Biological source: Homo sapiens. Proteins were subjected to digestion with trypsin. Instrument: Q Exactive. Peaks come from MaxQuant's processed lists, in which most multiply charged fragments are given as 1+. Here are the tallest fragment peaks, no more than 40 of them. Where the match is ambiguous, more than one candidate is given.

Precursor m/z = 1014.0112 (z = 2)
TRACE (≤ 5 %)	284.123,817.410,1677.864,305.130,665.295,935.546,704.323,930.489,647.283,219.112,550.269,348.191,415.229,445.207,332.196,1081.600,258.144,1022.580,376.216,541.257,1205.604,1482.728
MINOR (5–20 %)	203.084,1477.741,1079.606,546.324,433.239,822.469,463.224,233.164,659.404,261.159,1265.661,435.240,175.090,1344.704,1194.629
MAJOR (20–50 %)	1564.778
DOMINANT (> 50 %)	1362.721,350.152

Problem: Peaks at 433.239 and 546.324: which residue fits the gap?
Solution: Gap: 113.085 | Match: leucine or isoleucine (L/I) | Residue mass: 113.084

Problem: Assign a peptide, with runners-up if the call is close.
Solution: MAFLSDPADGSLYILGTQK
Posterior probability: 99%
Close rivals: -

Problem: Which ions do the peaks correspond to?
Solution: y13 1362.721, b3 350.152, y15 1564.778, b2 203.084, y14 1477.741, y10 1079.606, y5 546.324, y4 433.239, y7 822.469, int. FL-CO 233.164, y6 659.404, int. FL 261.159, y12 1265.661, a2 175.090, y13-H2O 1344.704, y11 1194.629, int. DPA 284.123, y16 1677.864, b6 665.295, y8 935.546, b6-H2O 647.283, int. AF 219.112, b5 550.269, int. FLS 348.191, y4-H2O 415.229, int. AFL 332.196, y2-NH3 258.144, y9 1022.580, y3 376.216, int. PADGSL 541.257